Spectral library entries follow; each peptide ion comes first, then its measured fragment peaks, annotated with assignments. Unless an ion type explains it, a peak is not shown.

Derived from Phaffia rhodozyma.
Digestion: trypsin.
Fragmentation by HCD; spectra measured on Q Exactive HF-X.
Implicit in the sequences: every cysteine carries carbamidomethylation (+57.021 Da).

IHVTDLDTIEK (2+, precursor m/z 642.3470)
110.071|45%(immonium H) 129.102|31%(y1-H2O)
130.086|9%(y1-NH3) 147.113|25%(y1)
223.155|21%(a2) 251.150|100%(b2)
258.145|15%(y2-H2O) 276.154|12%(y2)
350.218|28%(b3) 389.239|9%(y3)
490.288|15%(y4) 585.804|42%(y10^2)
718.393|9%(y6) 833.420|8%(y7)
934.474|38%(y8) 1033.543|43%(y9)
Conf.: secure, 99%

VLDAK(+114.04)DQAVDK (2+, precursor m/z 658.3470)
129.102|30%(y1-H2O) 147.113|28%(y1)
185.165|100%(a2) 213.159|42%(b2)
262.139|43%(y2) 328.185|24%(b3)
399.223|16%(b4) 429.208|16%(int. DAK(+114.04))
494.756|17%(y8^2) 552.269|22%(y9^2)
560.303|15%(y5) 576.282|21%(b10-H2O^2)
608.809|14%(y10^2) 675.330|39%(y6)
917.464|24%(y7) 988.503|27%(y8)
1103.531|67%(y9)
Conf.: secure, 99%

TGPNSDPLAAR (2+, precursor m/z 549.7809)
127.087|5%(int. GP-CO) 155.081|8%(int. GP)
159.076|6%(b2) 175.119|15%(y1)
184.108|5%(int. PN-CO) 202.082|11%(int. NS)
212.103|22%(int. PN) 246.156|6%(y2)
299.135|4%(int. PNS) 317.193|6%(y3)
414.162|14%(int. PNSD) 461.741|9%(y9-H2O^2)
462.234|13%(y9-NH3^2) 470.745|37%(y9^2)
490.744|6%(y10-NH3^2) 499.257|6%(y10^2)
527.330|100%(y5) 540.777|4%(precursor-H2O^2)
642.357|14%(y6) 729.388|27%(y7)
826.407|4%(y8-NH3) 843.432|22%(y8)
940.483|6%(y9)
Conf.: secure, 99%

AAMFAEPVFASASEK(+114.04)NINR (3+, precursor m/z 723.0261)
115.087|30%(a2) 120.081|84%(immonium F)
143.081|33%(b2) 169.133|61%(int. PV-CO)
175.119|32%(y1) 191.118|24%(int. FA-CO)
197.128|62%(int. PV) 201.087|14%(int. AE)
219.112|43%(int. FA) 227.102|14%(int. EP)
251.121|66%(int. MF-CO) 274.121|65%(b3)
279.116|32%(int. MF) 289.162|31%(y2)
298.139|14%(int. AEP) 344.196|33%(int. PVF)
348.154|24%(int. FAE) 350.153|35%(int. AMF)
397.208|13%(int. AEPV) 402.242|13%(y3)
415.234|20%(int. PVFA) 421.189|18%(b4)
516.286|24%(y4) 667.334|13%(y11-NH3^2)
675.840|28%(y11^2) 758.424|27%(y5)
764.903|14%(y13-H2O^2) 765.388|20%(y13-NH3^2)
773.902|96%(y13^2) 829.415|12%(y14-H2O^2)
829.913|18%(y14-NH3^2) 865.436|16%(y15-NH3^2)
873.938|12%(y15^2) 887.465|19%(y6)
974.500|60%(y7) 1045.536|42%(y8)
1132.571|100%(y9) 1203.613|80%(y10)
1350.673|71%(y11) 1546.789|16%(y13)
Conf.: secure, 99%